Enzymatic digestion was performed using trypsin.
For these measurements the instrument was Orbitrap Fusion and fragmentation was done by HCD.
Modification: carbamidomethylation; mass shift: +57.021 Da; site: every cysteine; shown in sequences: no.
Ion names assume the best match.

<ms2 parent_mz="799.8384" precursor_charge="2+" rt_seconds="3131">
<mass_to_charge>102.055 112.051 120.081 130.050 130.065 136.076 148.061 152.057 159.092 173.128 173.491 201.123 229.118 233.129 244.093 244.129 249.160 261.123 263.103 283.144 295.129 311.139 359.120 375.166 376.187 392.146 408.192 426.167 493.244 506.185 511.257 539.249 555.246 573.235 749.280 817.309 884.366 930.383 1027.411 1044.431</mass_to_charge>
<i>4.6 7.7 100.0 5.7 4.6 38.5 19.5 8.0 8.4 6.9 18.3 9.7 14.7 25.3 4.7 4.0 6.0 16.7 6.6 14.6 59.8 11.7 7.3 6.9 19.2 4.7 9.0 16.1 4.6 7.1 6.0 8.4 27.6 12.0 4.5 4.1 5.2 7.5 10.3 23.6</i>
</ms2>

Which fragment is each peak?
120.081  immonium F
295.129  y2+
136.076  immonium Y
555.246  y4+
233.129  PY-CO internal
1044.431  b8+
148.061  y1+
376.187  b3+
261.123  PY internal
426.167  DFY internal
229.118  b2+
283.144  FY-CO internal
573.235  DFYF internal
311.139  FY internal
1027.411  b8-NH3+
201.123  a2+
408.192  PYF internal
539.249  b4+
930.383  b7+
359.120  DEN internal
506.185  FDEN internal
375.166  NPY internal
263.103  DF internal
511.257  a4+
130.050  y1-H2O+
392.146  FDE internal
244.093  EN internal
102.055  immonium E

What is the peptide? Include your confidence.
IDFYFDENPYFE (0.99)

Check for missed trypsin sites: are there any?
No site was missed.

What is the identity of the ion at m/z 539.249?
The ion observed at m/z 539.249 is b4+. It represents the first 4 residues (IDFY), charge 1+.

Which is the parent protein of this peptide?
Protein SET (SET, Q01105), residues 137 to 148 (shared; other genes: 1).